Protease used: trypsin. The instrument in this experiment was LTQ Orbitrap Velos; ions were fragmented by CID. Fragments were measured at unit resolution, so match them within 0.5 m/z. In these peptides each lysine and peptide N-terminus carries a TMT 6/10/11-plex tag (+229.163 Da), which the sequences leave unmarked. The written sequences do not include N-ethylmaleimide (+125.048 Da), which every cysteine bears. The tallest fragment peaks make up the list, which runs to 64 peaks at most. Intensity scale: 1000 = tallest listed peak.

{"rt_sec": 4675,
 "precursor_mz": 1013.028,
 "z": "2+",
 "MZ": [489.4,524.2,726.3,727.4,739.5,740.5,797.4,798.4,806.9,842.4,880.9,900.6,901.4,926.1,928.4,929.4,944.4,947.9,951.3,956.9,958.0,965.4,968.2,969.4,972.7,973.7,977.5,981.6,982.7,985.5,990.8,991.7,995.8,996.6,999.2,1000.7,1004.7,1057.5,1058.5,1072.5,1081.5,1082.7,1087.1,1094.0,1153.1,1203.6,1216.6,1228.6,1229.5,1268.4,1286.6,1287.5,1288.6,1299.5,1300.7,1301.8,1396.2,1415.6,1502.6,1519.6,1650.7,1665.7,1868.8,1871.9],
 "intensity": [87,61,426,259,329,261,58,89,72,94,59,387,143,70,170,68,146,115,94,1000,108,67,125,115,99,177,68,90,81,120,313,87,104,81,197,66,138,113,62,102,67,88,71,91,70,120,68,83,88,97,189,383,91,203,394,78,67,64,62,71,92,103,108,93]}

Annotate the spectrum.
* 489.4 = y2 +LK
* 739.5 = y4 +SY
* 1081.5 = y7 +LND
* 1228.6 = y8 +F
* 1299.5 = y9 +A
* 524.2 = b2 +MY
* 726.3 = b4 +SD
* 797.4 = b5 +A
* 944.4 = b6 +F
* 1057.5 = b7 +L
* 1286.6 = b9 +ND
* 1519.6 = b11-NH3
* 727.4 = b4 isotope
* 1058.5 = b7 isotope

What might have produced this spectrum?
MYSDAFLNDSYLK (0.99)

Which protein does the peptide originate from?
Cohesin subunit SA-1 (Stag1, Q9D3E6), residues 321 to 333 (other genes whose proteins hold it: 1).

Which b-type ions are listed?
b2, b4, b5, b6, b7 and b9.

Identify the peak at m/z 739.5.
m/z 739.5 is labelled y4, which refers to the last 4 residues (SYLK), charge 1+.

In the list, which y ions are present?
y2, y4, y7, y8 and y9.